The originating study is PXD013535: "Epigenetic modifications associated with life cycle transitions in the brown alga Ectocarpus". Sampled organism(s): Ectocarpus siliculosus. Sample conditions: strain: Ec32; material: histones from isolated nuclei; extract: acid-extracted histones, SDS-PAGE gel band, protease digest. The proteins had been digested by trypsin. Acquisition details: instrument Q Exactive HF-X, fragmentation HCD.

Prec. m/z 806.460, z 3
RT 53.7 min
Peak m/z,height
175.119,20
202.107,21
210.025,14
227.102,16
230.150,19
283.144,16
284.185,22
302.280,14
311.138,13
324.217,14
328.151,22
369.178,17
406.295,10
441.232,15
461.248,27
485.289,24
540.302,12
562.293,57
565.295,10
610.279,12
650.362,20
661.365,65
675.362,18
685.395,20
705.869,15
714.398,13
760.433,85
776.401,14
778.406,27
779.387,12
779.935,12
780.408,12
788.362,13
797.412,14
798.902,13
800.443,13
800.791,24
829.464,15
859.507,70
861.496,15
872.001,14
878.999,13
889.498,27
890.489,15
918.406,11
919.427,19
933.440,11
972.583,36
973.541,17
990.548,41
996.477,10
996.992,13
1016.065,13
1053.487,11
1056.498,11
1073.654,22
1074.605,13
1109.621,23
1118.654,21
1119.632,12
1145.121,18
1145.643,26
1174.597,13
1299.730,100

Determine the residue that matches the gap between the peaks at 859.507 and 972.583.
Gap 113.076: leucine or isoleucine (L/I), residue mass 113.084.

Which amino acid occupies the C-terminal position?
Arginine (R).

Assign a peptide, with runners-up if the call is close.
KASTSSITLTKPETIVVVTGATGR [99%]

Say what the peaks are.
{"175.119": "y_1 +R", "461.248": "y_5", "661.365": "y_7 +VT", "760.433": "y_8 +V", "859.507": "y_9 +V", "972.583": "y_10 +I", "1299.730": "y_13 +PET", "650.362": "y_13(2+)", "872.001": "y_17(2+)", "1109.621": "y_22(2+)", "1145.121": "y_23(2+) +A", "562.293": "b_6", "675.362": "b_7 +I", "776.401": "b_8 +T", "889.498": "b_9 +L", "990.548": "b_10 +T", "1118.654": "b_11 +K", "779.935": "b_15(2+)", "829.464": "b_16(2+) +V", "878.999": "b_17(2+) +V", "714.398": "b_14-H2O(2+)", "800.443": "precursor-H2O(3+)", "800.791": "precursor-NH3(3+)", "227.102": "int(PE)", "230.150": "int(TK)", "328.151": "int(PET)", "441.232": "int(PETI)", "540.302": "int(PETIV)"}

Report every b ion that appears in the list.
b6, b7, b8, b9, b10, b11, b15, b16 and b17.

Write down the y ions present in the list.
y1, y5, y7, y8, y9, y10, y13, y17, y22 and y23.